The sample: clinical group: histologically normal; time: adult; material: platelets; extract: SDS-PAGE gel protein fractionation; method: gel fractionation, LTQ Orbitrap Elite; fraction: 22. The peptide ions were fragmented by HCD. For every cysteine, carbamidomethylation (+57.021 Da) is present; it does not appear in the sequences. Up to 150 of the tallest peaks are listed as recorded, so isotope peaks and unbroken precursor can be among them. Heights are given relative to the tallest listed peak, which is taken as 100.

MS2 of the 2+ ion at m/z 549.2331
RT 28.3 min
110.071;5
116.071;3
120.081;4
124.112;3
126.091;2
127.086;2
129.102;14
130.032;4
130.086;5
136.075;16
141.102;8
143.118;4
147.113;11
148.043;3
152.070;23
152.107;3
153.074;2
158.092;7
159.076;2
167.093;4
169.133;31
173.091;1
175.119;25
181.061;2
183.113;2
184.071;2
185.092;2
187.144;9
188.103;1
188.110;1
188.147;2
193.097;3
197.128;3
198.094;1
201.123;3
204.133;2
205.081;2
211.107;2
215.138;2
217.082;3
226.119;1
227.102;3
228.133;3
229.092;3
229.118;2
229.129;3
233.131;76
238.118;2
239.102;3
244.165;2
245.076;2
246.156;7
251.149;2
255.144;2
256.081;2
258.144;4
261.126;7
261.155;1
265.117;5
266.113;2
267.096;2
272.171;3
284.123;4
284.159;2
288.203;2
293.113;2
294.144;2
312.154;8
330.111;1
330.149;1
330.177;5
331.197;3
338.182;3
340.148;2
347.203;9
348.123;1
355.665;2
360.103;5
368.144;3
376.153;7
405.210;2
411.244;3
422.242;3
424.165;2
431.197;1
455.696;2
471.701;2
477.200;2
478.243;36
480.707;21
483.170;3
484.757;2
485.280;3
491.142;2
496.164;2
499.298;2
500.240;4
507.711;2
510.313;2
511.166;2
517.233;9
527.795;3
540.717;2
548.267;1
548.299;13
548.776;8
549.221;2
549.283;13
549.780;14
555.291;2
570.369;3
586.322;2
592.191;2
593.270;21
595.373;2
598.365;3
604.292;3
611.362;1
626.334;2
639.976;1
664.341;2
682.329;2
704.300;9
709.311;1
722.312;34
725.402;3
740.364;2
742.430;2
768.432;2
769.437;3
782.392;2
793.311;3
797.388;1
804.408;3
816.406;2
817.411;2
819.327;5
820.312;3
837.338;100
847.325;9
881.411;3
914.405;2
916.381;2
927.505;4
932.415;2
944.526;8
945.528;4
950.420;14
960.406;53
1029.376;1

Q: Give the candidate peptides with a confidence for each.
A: M(+15.99)IDEDMTAR - 99%

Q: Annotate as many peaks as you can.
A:
- 158.092: y1-NH3
- 173.091: int TA
- 175.119: y1
- 197.128: b2-CH4SO
- 201.123: int ID-CO
- 217.082: int DE-CO
- 229.118: int ID
- 229.129: y2-NH3
- 233.131: a2
- 245.076: int DE
- 246.156: y2
- 261.126: b2
- 312.154: b3-CH4SO
- 330.111: int DMT-H2O
- 330.177: y3-NH3
- 347.203: y3
- 348.123: int DMT
- 360.103: int DED
- 376.153: b3
- 478.243: y4
- 491.142: int DEDM
- 517.233: precursor-CH4SO++
- 540.717: precursor-NH3++
- 593.270: y5
- 704.300: y6-H2O
- 722.312: y6
- 819.327: y7-H2O
- 820.312: y7-NH3
- 837.338: y7
- 932.415: y8-H2O
- 950.420: y8

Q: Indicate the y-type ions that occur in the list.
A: y1, y2, y3, y4, y5, y6, y7 and y8.

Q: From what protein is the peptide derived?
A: Scaffold protein ILK (ILK, Q13418), residues 326 to 334.

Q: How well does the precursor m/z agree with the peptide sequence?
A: Theoretical m/z = 549.2337, thus error = -1.1 ppm.

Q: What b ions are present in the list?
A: b2 and b3.